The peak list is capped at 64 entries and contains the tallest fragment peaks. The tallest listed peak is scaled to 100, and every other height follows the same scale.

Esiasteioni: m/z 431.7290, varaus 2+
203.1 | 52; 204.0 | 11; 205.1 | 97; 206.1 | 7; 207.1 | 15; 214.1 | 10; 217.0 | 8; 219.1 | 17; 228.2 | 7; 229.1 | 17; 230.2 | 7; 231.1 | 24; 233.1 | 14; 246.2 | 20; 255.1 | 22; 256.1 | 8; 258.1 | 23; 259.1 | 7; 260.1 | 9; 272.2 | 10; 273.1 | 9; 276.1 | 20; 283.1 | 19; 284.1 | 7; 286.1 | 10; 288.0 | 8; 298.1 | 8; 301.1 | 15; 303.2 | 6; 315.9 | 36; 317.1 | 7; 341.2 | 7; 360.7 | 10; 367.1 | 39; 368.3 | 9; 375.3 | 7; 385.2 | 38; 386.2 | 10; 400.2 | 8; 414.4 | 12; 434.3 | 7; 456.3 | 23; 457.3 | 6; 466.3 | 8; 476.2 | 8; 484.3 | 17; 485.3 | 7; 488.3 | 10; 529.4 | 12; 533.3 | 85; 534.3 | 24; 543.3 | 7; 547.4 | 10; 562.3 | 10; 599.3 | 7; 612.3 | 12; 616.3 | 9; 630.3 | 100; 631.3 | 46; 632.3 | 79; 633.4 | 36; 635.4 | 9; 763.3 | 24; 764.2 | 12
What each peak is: {"203.1": "a2", "228.2": "y2-H2O", "231.1": "b2", "246.2": "y2", "375.3": "y3", "476.2": "y4", "488.3": "b5", "533.3": "y5", "534.3": "y5 isotope", "599.3": "b6-H2O", "632.3": "y6", "633.4": "y6 isotope"}
Best match: TEVGTEVK
Chance of being right: 0.98
Mods: none
Elemental formula: C36H63N9O15
Monoisotopic mass: 861.4444 Da
Precursor mass error: -1.1 ppm
Matched intensity: 29%
Cleavages seen: 5 of 7
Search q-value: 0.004
Neutral mass: 861.443 Da
Specificity: one end was not made by the enzyme
Residues the ladder does not order: T1-E2, V7-K8

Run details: The biological source of the sample is Arabidopsis thaliana. Sample conditions: genotype: DCS5 overexpression (YFP tag); treatment: immunoprecipitation bait DCS5 (YFP tag). Proteolytic enzyme: trypsin. Precursors were fragmented using HCD; instrument: Orbitrap Fusion. The fragment scans are low resolution (about ±0.5 m/z).